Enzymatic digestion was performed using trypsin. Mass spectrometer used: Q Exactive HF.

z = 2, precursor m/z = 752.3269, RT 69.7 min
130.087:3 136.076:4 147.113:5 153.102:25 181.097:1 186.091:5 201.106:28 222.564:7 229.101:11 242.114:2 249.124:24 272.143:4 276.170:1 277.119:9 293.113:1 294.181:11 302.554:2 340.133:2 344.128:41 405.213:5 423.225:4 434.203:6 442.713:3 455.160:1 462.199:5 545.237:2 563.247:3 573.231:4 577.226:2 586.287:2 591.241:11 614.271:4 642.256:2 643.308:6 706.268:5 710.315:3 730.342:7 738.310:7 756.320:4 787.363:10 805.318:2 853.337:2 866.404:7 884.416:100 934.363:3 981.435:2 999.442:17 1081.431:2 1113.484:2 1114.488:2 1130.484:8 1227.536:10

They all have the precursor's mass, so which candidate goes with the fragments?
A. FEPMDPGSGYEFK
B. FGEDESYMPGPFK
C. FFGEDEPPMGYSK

Answer: A, FEPMDPGSGYEFK. Matched b and y ions stand at 15 for A, 2 for B and 1 for C.

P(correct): 99%
Assignments: 130.087 [y1-NH3] | 136.076 [immonium Y] | 147.113 [y1] | 201.106 [int PM-CO] | 229.101 [int PM] | 242.114 [int PGS] | 249.124 [a2] | 276.170 [y2-H2O] | 277.119 [b2] | 293.113 [int YE] | 294.181 [y2] | 344.128 [int PMD] | 405.213 [y3-H2O] | 423.225 [y3] | 442.713 [y8^2] | 462.199 [int PGSGY] | 586.287 [y4] | 591.241 [int PGSGYE] | 614.271 [y11^2] | 643.308 [y5] | 730.342 [y6] | 787.363 [y7] | 866.404 [y8-H2O] | 884.416 [y8] | 981.435 [y9-H2O] | 999.442 [y9] | 1081.431 [b10] | 1130.484 [y10] | 1227.536 [y11]